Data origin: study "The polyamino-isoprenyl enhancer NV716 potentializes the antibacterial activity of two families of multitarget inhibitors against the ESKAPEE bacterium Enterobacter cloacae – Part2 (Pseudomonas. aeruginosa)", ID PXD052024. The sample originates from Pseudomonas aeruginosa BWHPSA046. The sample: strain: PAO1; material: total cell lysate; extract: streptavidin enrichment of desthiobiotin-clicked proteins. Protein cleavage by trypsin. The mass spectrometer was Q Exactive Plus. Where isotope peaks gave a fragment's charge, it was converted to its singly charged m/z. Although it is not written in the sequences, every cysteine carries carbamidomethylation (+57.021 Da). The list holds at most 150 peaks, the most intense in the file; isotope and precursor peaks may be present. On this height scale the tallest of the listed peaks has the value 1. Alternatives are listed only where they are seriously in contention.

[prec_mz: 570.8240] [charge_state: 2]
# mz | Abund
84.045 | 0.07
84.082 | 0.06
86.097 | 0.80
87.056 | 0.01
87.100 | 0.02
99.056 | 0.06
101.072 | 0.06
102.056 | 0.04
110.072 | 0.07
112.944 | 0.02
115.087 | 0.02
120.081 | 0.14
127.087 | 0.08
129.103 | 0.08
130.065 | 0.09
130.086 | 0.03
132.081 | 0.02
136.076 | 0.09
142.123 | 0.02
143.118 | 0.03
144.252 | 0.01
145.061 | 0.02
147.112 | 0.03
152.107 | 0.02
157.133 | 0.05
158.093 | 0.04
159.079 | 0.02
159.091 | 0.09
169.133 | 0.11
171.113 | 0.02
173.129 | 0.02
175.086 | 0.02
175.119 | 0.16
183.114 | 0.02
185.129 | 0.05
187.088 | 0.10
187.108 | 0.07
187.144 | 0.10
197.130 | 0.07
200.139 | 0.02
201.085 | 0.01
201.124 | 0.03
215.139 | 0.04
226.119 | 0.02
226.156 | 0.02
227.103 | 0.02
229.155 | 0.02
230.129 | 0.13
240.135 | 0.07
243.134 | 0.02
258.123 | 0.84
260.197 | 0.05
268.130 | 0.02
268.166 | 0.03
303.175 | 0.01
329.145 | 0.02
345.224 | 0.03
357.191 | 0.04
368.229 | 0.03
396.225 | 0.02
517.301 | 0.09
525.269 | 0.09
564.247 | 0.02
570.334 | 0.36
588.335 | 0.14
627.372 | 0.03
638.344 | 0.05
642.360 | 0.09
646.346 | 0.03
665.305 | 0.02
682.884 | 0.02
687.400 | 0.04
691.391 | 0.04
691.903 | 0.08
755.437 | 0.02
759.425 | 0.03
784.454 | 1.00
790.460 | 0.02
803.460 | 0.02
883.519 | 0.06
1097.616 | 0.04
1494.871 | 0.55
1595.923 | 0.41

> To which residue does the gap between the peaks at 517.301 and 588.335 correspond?
The difference is 71.034, which corresponds to alanine (A), residue mass 71.037.

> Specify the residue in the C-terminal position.
Lysine, K.

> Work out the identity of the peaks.
  84.045 immonium E-H2O
  84.082 immonium K-NH3
  86.097 immonium L/I
  87.100 immonium L/I isotope
  102.056 immonium E
  129.103 y1-H2O
  130.086 y1-NH3
  143.118 VA-CO internal
  147.112 y1
  159.091 immonium W
  169.133 VP-CO internal
  171.113 VA internal
  197.130 VP internal
  201.085 AE internal
  215.139 EL-CO internal
  230.129 a2
  243.134 EL internal
  258.123 b2
  260.197 y2
  268.166 PVA internal
  329.145 AGAE internal
  357.191 b3
  396.225 PVAGA internal
  517.301 y5
  525.269 PVAGAE internal
  588.335 y6
  687.400 y7
  784.454 y8
  883.519 y9

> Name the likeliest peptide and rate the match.
AWVPVAGAELK [0.99]